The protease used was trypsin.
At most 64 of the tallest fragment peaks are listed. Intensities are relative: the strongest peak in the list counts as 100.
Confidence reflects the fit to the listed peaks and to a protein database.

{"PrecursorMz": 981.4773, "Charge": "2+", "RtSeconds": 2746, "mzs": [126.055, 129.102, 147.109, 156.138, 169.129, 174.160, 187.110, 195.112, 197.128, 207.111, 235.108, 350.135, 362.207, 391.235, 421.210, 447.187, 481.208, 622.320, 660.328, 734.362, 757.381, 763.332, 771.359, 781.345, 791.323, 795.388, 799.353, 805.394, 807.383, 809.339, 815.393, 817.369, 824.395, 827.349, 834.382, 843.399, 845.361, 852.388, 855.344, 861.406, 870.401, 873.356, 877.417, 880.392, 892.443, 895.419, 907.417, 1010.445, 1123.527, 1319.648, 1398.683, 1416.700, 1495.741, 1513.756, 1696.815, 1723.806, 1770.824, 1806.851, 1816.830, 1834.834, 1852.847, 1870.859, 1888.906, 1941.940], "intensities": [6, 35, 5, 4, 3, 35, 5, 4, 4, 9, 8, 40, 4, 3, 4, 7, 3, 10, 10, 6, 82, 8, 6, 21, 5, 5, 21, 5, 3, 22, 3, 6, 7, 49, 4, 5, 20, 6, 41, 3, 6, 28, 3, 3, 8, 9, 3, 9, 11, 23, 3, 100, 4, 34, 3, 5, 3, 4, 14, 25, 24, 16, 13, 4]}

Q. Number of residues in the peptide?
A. Residues: 18.

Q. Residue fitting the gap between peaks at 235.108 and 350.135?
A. Gap: 115.027 | Match: aspartate (D) | Residue mass: 115.027

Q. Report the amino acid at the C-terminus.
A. It is lysine (K).

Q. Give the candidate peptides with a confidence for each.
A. SFDVPPPVIDDASPYSQK
Certainty: 99%

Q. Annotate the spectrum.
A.
129.102: y1-H2O
195.112: int PP
197.128: int VP
207.111: a2
235.108: b2
350.135: b3
362.207: y3
391.235: int VPPP
622.320: y5
660.328: y12++
757.381: y14++
895.419: y8
1010.445: y9
1123.527: y10
1319.648: y12
1398.683: y13-H2O
1416.700: y13
1495.741: y14-H2O
1513.756: y14

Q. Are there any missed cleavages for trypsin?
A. No, none.

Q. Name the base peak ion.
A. Peak m/z 1416.700 -> y13: the last 13 residues (PPVIDDASPYSQK), charge 1+.

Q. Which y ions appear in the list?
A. y3, y5, y8, y9, y10, y12, y13 and y14.